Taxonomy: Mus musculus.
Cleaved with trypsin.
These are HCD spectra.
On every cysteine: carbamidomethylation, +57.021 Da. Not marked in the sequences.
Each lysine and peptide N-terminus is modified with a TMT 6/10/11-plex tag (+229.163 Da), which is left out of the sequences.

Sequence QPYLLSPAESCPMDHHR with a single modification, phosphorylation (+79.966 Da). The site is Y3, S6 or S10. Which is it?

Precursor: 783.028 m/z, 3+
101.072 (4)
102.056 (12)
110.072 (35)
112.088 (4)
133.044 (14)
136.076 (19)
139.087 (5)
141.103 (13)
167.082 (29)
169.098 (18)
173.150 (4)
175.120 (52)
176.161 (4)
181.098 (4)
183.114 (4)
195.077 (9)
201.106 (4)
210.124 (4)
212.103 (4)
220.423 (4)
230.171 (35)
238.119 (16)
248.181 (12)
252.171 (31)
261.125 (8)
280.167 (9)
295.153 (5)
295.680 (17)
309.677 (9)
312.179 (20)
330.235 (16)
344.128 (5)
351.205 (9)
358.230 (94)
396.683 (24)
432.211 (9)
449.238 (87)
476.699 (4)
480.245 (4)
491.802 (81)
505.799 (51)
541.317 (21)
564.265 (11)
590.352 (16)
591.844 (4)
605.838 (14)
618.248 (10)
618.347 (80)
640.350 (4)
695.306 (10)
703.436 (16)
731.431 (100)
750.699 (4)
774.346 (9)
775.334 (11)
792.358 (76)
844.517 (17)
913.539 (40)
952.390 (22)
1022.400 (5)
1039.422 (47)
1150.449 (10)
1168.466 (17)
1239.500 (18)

Compatible with b(3) at 618.347, b(4) at 731.431 and b(5) at 844.517: S6. Not compatible: Y3. Ion(s) y(8) at 1039.422, y(9) at 1168.466 and y(10) at 1239.500: match for S6, no match for S10. site: S6 | peptide: QPYLLS(+79.97)PAESCPMDHHR.

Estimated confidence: 99%
Explained peaks: 731.43 [b(4)]; 358.23 [b(1)]; 449.24 [y(3)]; 618.35 [b(3)]; 792.36 [y(6)]; 175.12 [y(1)]; 1039.42 [y(8)]; 913.54 [b(6)-H3PO4]; 110.07 [imm(H)]; 230.17 [tag ion]; 396.68 [y(6)^2+]; 952.39 [y(7)]; 312.18 [y(2)]; 136.08 [imm(Y)]; 1239.50 [y(10)]; 169.10 [PA internal]; 844.52 [b(5)]; 1168.47 [y(9)]; 590.35 [a(3)]; 330.24 [a(1)]; 703.44 [a(4)]; 133.04 [imm(C(cam))]; 141.10 [PA-CO internal]; 102.06 [imm(E)]; 775.33 [y(6)-NH3]; 564.27 [y(4)]; 695.31 [y(5)]; 1150.45 [y(9)-H2O]; 618.25 [PMDHH internal]; 432.21 [y(3)-NH3]; 774.35 [y(6)-H2O]; 261.13 [PY internal]; 344.13 [PMD internal]; 295.15 [y(2)-NH3]; 1022.40 [y(8)-NH3]; 476.70 [y(7)^2+]; 101.07 [imm(Q)]; 112.09 [imm(R-NH3)]